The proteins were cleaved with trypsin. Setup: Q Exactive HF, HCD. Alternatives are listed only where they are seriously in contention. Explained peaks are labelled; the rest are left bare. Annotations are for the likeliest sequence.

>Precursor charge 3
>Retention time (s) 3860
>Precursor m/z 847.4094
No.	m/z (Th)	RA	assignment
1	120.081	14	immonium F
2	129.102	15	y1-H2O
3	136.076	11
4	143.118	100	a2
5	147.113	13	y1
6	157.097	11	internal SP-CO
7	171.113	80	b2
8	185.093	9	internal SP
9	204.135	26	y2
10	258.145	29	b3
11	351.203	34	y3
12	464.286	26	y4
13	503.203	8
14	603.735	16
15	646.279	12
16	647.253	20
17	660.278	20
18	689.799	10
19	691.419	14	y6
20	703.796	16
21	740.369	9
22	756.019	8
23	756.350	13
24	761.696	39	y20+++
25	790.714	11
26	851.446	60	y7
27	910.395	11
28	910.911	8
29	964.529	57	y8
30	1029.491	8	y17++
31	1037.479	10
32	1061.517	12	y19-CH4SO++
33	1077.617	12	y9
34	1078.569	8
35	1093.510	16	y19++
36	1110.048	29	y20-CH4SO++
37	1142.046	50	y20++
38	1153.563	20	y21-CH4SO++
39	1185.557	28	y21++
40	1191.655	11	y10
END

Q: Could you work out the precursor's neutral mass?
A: 2539.206 Da [(m/z − 1.00728) × 3].

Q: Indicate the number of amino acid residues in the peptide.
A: Its length is 23 residues.

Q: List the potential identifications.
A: {"AVSPGAM(+15.99)FHNM(+15.99)SSNIIC(+57.02)QVLFGK": "confident"}